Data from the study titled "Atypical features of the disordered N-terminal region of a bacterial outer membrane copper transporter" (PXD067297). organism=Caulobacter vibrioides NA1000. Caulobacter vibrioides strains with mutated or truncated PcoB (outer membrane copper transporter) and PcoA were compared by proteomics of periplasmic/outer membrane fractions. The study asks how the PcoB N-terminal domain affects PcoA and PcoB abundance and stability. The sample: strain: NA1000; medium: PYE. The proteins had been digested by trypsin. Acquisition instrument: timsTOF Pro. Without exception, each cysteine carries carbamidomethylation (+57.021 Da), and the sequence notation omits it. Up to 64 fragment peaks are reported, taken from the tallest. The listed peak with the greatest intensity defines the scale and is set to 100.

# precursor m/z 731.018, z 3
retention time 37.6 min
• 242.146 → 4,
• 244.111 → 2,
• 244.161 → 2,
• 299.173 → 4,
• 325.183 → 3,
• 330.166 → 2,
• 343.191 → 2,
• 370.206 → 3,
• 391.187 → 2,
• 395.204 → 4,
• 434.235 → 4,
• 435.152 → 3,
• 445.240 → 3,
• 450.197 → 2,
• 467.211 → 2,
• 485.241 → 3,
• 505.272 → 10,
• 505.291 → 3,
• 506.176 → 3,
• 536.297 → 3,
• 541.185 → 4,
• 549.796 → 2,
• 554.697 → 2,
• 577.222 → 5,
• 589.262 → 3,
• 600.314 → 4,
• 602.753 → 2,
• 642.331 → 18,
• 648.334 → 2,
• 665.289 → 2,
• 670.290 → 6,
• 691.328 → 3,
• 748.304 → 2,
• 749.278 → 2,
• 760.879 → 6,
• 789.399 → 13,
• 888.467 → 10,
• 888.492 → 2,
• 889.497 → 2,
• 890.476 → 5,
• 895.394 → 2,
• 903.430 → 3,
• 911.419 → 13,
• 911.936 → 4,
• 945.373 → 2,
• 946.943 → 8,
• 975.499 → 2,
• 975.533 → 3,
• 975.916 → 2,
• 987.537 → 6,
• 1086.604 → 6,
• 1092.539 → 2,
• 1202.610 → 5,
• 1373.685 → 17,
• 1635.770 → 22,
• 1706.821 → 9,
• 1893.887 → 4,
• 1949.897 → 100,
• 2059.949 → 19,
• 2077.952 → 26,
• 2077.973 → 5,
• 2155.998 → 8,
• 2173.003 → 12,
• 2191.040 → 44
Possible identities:
1. IQGADADFGDDVVVFHAGTTR (confidence 99%)
Modified residues: none
Explained intensity: 72%
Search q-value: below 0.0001
Protein: Phosphoribosylamine--glycine ligase (purD, Q9ABD2)
Location: 351-371
Taxon: Caulobacter vibrioides
Measured neutral mass: 2190.032 Da
Stretches of unproven order: G9-D11, G18-R21
Ion assignments: 242.146 -> b2+, 299.173 -> b3+, 370.206 -> b4+, 395.204 -> y7++, 434.235 -> y4+, 435.152 -> DFGD internal, 485.241 -> b5+, 505.272 -> y5+, 642.331 -> y6+, 760.879 -> y14++, 789.399 -> y7+, 888.467 -> y8+, 911.419 -> y17++, 946.943 -> y18++, 987.537 -> y9+, 1086.604 -> y10+, 1373.685 -> y13+, 1635.770 -> y15+, 1706.821 -> y16+, 1949.897 -> y19+, 2059.949 -> y20-H2O+, 2077.952 -> y20+, 2191.040 -> precursor+